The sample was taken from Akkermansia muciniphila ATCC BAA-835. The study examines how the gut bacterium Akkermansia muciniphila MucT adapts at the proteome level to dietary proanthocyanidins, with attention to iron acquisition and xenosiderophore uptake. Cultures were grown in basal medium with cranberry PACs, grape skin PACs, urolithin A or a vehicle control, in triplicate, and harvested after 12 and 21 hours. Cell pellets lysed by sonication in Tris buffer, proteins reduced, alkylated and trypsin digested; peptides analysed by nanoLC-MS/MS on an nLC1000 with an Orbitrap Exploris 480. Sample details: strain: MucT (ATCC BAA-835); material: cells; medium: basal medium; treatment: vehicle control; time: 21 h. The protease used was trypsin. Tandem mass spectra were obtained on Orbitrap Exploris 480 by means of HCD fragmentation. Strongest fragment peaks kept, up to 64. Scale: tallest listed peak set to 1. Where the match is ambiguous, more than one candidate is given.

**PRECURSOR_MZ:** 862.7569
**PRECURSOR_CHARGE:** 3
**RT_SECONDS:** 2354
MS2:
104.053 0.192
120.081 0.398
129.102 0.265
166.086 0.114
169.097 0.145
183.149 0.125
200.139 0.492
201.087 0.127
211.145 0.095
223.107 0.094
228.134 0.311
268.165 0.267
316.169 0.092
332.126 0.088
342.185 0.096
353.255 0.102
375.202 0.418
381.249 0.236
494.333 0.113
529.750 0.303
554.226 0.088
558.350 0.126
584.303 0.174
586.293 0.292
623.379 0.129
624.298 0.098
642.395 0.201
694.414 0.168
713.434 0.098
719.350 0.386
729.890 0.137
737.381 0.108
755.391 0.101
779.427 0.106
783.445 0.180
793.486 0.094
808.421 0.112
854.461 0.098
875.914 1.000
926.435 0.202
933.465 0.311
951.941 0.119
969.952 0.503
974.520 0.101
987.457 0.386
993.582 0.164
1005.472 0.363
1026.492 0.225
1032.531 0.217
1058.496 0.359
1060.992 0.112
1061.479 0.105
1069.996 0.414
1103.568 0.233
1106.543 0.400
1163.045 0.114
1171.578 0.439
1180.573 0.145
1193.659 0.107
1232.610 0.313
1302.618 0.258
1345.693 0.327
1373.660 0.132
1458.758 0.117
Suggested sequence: NLFPATEKLDGC[+71.0371]TVSMALYDAAGK (confidence 35%)
Observed mass: 2585.249 Da
Marked peaks:
624.298,y6
737.381,y7
808.421,y8
1026.492,y10
1106.543,y21^2
228.134,b2
375.202,b3
129.102,y1-18
200.139,a2
316.169,MAL internal
104.053,Imm-M
120.081,Imm-F